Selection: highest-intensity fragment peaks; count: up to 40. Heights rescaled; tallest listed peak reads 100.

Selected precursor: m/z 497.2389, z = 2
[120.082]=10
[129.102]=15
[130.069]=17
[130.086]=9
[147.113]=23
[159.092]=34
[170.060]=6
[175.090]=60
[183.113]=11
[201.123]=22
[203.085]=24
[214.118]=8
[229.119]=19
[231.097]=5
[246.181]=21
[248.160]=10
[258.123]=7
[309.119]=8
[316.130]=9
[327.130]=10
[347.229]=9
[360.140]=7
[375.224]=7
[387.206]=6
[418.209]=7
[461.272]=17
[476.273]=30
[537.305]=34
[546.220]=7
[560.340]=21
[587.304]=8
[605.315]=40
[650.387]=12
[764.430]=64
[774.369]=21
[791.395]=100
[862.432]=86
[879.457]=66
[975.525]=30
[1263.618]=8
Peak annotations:
147.113 → y1
246.181 → y2
375.224 → y3
476.273 → y4
605.315 → y5
791.395 → y6
862.432 → y7
203.085 → b2
129.102 → y1-18
130.086 → y1-17
587.304 → y5-18
774.369 → y6-17
175.090 → a2
201.123 → EV-28 internal
229.119 → EV internal
231.097 → ET internal
258.123 → AW internal
316.130 → WE internal
360.140 → ETE internal
546.220 → WETE internal
159.092 → imm. W
ID: MAWETEVK (99%)
Modifications: none
Formula: C44H68N10O14S
Mass error: -0.5 ppm
Explained intensity: 61%
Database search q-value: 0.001
Protein's organism: Spodoptera frugiperda
Neutral mass: 992.463 Da
Order not fixed by the main ion series: none

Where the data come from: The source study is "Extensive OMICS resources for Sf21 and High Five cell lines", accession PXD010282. Organisms in this study: Spodoptera frugiperda and Trichoplusia ni. Recorded for this sample: strain: High Five; material: cells; extract: tryptic peptides, high pH reversed-phase prefractionated; method: MaxQuant Andromeda peak list, HCD FTMS. For digestion, trypsin was used. Multiply charged fragments may be listed at their singly charged m/z, since the data were charge-deconvoluted.